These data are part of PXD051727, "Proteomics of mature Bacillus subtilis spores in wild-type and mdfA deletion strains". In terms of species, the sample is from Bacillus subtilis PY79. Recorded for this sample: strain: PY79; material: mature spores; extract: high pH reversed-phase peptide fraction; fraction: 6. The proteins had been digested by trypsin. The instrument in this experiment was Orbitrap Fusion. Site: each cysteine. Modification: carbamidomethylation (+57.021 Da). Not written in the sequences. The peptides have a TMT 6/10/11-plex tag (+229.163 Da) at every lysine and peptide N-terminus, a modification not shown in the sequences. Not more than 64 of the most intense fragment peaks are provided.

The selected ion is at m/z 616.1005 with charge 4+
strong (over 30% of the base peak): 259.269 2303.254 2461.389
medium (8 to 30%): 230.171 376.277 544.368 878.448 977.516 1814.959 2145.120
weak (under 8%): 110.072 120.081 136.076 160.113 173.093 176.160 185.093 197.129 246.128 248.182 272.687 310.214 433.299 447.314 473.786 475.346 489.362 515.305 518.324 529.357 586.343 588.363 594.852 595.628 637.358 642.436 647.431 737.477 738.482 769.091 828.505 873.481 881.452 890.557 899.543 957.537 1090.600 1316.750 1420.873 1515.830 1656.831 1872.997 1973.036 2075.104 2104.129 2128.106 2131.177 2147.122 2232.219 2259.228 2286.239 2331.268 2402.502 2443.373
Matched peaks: 376.277 y1 | 447.314 y2 | 647.431 y4 | 637.358 y9^2 | 1515.830 y11 | 2131.177 y14 | 473.786 b4^2 | 594.852 b6^2 | 1316.750 b7 | 1814.959 b11 | 878.448 y13-H2O^2 | 2461.389 prec | 120.081 immonium F | 230.171 tag ion
Match: TKEEIEQFLTDSLAK with a sodium ion in place of a proton (+21.982 Da) (unlocalised) [90%]